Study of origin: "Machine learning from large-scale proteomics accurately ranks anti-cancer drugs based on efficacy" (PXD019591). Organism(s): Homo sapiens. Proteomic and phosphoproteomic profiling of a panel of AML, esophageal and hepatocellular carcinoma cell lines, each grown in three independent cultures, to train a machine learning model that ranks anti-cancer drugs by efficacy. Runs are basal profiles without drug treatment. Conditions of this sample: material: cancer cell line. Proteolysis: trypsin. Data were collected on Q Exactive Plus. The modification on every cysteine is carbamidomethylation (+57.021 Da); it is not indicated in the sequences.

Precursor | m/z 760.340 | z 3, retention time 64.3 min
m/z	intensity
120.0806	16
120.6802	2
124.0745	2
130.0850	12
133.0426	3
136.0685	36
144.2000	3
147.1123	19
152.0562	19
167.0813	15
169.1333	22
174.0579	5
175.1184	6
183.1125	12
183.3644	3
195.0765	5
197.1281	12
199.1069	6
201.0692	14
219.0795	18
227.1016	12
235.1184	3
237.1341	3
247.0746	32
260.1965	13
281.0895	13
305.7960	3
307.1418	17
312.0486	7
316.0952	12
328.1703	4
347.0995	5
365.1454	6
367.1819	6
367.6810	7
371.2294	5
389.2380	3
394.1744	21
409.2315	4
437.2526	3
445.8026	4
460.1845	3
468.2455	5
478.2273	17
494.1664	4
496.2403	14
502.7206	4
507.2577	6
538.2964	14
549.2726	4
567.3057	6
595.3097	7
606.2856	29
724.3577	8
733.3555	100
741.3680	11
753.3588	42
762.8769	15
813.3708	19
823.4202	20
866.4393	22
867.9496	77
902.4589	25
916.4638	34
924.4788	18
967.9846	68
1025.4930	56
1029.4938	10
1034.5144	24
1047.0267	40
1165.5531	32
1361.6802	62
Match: MDMS(ph)PLRPQNYLFGCELK (99%)
Modifications: phosphorylation on S4; Formula: C96H152N25O31PS3; Monoisotopic mass: 2277.9986 Da; Bonds covered: 11 of 17; Source protein: Nucleophosmin (NPM1, P06748); Position in protein: 7-24; Organism: Homo sapiens; Measured neutral mass: 2277.998 Da; Cleavage: one end was not made by the enzyme
Fragment ions: imm F (120.0806), y1-NH3 (130.0850), imm C(cam) (133.0426), y1 (147.1123), a2 (219.0795), b2 (247.0746), y2 (260.1965), internal GCE (347.0995), y3-H2O (371.2294), y3 (389.2380), internal GCEL (460.1845), internal FGCE (494.1664), y4 (549.2726), y5 (606.2856), y6 (753.3588), y12++ (762.8769), b7-H3PO4 (813.3708), y7 (866.4393), y14++ (867.9496), y15-H3PO4++ (902.4589), y16-H3PO4++ (967.9846), y17-H3PO4++ (1025.4930), y8 (1029.4938)